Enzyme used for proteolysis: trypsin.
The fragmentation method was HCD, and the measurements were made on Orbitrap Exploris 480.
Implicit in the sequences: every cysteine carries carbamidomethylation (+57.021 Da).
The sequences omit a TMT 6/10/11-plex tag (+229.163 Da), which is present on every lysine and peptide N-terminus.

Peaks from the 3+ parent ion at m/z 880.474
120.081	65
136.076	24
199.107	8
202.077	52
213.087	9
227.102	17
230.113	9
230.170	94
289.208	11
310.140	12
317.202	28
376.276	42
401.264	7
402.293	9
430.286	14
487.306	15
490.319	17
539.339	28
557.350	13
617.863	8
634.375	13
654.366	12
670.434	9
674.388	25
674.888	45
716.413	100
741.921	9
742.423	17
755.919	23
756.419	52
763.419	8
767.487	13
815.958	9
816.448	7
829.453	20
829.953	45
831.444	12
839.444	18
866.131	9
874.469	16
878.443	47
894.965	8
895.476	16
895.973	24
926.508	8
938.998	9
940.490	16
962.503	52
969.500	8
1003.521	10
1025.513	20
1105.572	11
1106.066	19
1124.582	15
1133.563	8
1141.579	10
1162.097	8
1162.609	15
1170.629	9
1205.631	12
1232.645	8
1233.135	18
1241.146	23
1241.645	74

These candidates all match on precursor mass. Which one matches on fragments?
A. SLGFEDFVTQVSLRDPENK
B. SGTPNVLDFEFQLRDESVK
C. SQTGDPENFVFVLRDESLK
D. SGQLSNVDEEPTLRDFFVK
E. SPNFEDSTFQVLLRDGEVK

Answer: A
b and y ions that find a matching peak: 16 for A, 3 for B, 3 for C, 6 for D and 3 for E.

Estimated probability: 99%
Fragment ions:
m/z 376.276: y1
m/z 490.319: y2
m/z 716.413: y4
m/z 831.444: y5
m/z 938.998: y14^2
m/z 1003.521: y15^2
m/z 1105.572: y17^2
m/z 317.202: b1
m/z 430.286: b2
m/z 487.306: b3
m/z 634.375: b4
m/z 763.419: b5
m/z 878.443: b6
m/z 1025.513: b7
m/z 1124.582: b8
m/z 962.503: b15^2
m/z 1170.629: y8-17
m/z 289.208: a1
m/z 402.293: a2
m/z 874.469: prec-18^3
m/z 120.081: imm(F)
m/z 230.170: whole tag
m/z 1106.066: y17^2 isotope